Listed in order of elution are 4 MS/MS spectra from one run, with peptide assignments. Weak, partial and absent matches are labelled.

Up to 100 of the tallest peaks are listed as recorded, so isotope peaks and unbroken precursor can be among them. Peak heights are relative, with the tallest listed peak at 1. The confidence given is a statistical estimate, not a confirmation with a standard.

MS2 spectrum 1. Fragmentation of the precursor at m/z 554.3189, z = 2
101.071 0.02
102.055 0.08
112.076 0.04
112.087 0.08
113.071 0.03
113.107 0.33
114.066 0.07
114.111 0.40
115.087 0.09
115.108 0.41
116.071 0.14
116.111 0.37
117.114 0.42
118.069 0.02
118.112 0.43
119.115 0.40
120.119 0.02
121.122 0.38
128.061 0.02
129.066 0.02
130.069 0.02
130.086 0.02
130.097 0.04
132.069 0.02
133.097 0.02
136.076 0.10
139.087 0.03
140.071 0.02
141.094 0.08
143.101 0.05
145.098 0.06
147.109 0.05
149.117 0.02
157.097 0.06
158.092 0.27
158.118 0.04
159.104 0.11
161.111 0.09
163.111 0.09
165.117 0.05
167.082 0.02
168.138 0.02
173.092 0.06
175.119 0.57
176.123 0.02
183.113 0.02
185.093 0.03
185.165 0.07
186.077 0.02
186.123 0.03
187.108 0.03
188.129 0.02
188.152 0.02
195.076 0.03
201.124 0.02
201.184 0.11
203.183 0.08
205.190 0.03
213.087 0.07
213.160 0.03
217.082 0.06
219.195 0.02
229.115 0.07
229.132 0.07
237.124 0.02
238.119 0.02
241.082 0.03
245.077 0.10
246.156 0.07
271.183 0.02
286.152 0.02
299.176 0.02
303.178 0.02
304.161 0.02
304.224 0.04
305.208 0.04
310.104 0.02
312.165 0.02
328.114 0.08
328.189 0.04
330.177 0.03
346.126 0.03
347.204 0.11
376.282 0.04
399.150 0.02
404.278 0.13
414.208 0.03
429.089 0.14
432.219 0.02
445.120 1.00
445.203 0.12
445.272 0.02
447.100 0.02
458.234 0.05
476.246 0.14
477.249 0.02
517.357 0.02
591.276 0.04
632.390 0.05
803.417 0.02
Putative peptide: (itraq8)-VLDETAR 0.90
Monoisotopic mass: 1106.6238 Da
Backbone bonds with an ion: 6 of 6
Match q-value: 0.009
Observed mass: 1106.623 Da
Order not shown by the fragments: none
Identified fragments: imm E 102.06 | imm R-NH3 112.09 | tag reporter 113.11 | tag reporter 114.11 | tag reporter 115.11 | tag reporter 116.11 | tag reporter 117.11 | tag reporter 118.11 | tag reporter 119.12 | tag reporter 120.12 | tag reporter 121.12 | y1-NH3 158.09 | y1 175.12 | y1 M+1 176.12 | y2-NH3 229.13 | y2 246.16 | tag ion 305.21 | internal DET-H2O 328.11 | y3-NH3 330.18 | internal DET 346.13 | y3 347.20 | a1 376.28 | b1 404.28 | y4-H2O 458.23 | y4 476.25 | y4 M+1 477.25 | b2 517.36 | y5 591.28 | b3 632.39

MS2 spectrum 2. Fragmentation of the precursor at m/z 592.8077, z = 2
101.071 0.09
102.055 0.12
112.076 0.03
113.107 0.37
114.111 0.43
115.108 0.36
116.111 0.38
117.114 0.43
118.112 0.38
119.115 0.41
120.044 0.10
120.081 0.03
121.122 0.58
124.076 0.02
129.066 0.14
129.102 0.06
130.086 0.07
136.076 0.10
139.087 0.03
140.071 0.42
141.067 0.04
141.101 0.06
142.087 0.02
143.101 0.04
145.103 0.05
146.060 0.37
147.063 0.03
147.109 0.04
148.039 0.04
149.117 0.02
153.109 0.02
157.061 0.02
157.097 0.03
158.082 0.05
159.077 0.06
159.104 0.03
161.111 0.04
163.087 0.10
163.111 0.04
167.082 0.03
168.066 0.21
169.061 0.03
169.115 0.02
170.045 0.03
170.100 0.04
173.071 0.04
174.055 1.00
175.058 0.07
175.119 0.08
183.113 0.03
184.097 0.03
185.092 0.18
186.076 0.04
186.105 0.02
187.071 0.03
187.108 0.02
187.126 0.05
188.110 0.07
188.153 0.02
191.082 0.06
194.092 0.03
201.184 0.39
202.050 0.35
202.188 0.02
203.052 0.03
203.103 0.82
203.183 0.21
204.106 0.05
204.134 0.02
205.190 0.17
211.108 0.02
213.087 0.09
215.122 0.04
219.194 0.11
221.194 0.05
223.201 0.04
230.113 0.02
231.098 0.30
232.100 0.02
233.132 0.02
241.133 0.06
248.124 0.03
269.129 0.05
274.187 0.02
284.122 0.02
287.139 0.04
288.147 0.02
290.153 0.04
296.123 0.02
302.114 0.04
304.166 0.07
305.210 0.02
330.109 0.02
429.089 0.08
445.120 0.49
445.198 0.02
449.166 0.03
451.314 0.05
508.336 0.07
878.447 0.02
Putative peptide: no confident match
Observed mass: 1183.601 Da

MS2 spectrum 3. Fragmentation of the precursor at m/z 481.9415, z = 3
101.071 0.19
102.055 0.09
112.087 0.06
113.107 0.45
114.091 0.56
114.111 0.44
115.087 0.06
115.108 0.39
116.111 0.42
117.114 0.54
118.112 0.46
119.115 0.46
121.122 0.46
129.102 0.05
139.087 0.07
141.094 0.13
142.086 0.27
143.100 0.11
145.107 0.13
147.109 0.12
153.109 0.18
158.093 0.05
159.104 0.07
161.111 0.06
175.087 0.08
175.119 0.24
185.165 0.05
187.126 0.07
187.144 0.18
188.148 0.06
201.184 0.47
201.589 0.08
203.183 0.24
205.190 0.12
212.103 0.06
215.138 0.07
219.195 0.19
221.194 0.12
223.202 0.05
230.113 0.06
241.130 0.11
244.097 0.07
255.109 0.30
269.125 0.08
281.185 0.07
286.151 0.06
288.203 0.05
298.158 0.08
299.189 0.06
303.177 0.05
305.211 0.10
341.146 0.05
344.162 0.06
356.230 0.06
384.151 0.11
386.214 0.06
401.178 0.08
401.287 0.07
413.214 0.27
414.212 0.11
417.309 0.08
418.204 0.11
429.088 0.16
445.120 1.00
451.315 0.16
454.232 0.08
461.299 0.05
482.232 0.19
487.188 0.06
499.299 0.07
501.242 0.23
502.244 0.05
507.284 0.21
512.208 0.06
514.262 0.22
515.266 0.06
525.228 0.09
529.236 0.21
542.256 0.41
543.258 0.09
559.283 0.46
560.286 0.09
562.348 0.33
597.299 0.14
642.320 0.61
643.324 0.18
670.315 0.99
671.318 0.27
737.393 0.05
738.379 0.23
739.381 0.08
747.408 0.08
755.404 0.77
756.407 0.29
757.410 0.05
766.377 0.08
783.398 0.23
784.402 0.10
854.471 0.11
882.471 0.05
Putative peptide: unidentified
Observed mass: 1442.803 Da

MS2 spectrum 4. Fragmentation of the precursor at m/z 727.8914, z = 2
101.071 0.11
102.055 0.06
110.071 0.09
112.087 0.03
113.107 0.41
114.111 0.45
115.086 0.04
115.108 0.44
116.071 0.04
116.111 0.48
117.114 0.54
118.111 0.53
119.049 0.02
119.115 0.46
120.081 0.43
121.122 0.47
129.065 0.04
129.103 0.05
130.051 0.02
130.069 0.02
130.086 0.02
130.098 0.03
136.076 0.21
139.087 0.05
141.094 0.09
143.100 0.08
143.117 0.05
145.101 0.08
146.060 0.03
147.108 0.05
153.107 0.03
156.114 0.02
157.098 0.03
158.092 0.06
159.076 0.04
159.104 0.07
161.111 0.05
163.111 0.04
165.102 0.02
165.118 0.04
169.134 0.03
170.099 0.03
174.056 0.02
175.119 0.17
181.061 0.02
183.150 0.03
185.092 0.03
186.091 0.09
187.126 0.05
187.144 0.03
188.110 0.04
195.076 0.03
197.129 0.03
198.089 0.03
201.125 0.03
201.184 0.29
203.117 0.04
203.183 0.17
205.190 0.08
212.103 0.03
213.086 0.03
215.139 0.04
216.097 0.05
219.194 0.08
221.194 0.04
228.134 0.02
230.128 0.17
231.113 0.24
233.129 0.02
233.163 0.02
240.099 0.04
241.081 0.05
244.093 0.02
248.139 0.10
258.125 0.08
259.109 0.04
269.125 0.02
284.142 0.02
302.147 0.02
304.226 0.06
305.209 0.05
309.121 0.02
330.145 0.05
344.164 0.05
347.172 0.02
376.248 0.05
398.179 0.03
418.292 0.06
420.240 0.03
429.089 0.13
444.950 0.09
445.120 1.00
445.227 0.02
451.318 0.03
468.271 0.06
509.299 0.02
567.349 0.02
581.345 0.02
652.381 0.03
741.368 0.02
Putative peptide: unidentified
Observed mass: 1453.768 Da

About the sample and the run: The biological source of the sample is Rattus rattus. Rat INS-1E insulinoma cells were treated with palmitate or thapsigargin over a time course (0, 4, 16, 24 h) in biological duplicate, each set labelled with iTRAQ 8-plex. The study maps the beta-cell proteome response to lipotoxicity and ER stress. Sample details: material: INS-1E insulinoma cells; strain: INS-1E. Digestion was done with trypsin. Tandem mass spectra were obtained on LTQ Orbitrap Velos by means of HCD fragmentation.